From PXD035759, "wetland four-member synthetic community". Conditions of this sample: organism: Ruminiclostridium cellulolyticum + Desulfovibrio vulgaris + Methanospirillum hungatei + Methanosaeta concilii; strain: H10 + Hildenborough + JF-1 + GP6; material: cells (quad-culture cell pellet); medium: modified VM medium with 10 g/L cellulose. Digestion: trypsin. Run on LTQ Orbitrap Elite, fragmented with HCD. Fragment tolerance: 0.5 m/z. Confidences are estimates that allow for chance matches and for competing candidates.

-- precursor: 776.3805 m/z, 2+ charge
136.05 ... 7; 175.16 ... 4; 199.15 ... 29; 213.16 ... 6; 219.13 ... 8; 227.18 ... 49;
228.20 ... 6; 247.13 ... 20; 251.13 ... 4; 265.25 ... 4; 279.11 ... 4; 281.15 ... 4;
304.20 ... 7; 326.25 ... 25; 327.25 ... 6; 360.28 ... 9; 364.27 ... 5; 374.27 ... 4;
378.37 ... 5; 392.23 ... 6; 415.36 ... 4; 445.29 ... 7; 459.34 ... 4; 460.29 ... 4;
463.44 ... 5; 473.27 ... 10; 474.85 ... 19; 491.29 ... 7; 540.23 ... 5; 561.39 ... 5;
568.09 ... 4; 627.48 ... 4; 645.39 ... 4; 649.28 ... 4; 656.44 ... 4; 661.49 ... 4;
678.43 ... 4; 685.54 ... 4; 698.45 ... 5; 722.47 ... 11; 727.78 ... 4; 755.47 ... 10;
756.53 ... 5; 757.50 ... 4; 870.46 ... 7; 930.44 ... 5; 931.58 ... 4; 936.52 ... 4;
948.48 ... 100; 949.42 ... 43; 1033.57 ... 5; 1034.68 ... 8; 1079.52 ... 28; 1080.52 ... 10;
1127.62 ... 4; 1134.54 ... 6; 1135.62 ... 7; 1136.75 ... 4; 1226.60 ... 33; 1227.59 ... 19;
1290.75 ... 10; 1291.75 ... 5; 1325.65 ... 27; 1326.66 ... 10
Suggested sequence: IIVFMPEGMTEER (99%)
Precursor mass error: -0.5 ppm; Matched intensity: 63%; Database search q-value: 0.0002
Labelled peaks: y1 at 175.16, a2 at 199.15, b2 at 227.18, y2 at 304.20, b3 at 326.25, a4 at 445.29, b4 at 473.27, y8++ at 474.85, y6 at 722.47, y8-H2O at 930.44, y8 at 948.48, y8 isotope at 949.42, y9 at 1079.52, y9 isotope at 1080.52, y10 at 1226.60, y10 isotope at 1227.59, y11 at 1325.65, y11 isotope at 1326.66